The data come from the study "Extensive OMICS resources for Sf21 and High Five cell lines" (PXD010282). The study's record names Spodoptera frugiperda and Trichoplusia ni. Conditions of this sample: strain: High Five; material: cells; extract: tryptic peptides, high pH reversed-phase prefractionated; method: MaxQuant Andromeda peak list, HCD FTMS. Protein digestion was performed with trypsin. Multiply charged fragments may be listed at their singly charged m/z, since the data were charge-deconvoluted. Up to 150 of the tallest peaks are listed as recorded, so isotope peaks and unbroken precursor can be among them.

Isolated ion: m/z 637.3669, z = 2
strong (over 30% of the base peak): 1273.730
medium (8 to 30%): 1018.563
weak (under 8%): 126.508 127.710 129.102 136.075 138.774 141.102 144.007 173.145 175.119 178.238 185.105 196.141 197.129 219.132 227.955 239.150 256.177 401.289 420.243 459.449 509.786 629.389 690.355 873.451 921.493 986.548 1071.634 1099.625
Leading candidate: VRPYEVELIR, probability 90%
Share of listed intensity explained: 92%; Bond coverage: 4 of 9; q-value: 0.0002; Precursor neutral mass: 1272.719 Da
Peaks accounted for: immonium Y 136.08 | y1+ 175.12 | b2-NH3+ 239.15 | b2+ 256.18 | y3+ 401.29 | y8++ 509.79 | b7+ 873.45 | b8+ 986.55 | y8+ 1018.56 | b9+ 1099.63 | p+ 1273.73